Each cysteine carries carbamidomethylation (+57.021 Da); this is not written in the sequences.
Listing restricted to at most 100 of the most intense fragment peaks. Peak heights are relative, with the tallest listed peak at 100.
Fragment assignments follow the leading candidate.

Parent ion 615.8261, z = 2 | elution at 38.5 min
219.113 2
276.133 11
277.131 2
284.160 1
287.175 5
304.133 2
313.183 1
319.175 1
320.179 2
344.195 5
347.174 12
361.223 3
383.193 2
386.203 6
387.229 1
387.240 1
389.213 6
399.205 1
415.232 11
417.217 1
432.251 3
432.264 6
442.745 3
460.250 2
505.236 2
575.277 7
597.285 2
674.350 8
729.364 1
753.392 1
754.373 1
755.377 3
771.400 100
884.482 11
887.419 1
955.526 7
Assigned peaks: 389.213 is y3; 575.277 is y5; 674.350 is y6; 771.400 is y7; 386.203 is y7(2+); 884.482 is y8; 442.745 is y8(2+); 955.526 is y9; 276.133 is b3; 347.174 is b4; 460.250 is b5; 753.392 is y7-H2O; 754.373 is y7-NH3; 319.175 is a4; 219.113 is int FA; 383.193 is int PVAD; 597.285 is int PVADVD
Candidates, best first:
  AGFALPVADVDR (confidence 99%)
Elemental formula: C55H87N15O17
Calculated monoisotopic mass: 1229.6404 Da
Backbone bonds with an ion: 6 of 11
From protein: Biotin synthesis protein bioC (bioC, A0A0H3C6I4)
Measured neutral mass: 1229.638 Da

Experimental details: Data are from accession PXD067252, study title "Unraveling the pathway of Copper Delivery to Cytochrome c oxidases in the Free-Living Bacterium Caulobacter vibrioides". The sample was sourced from Caulobacter vibrioides NA1000. Cleavage enzyme: trypsin. Instrument | timsTOF Pro.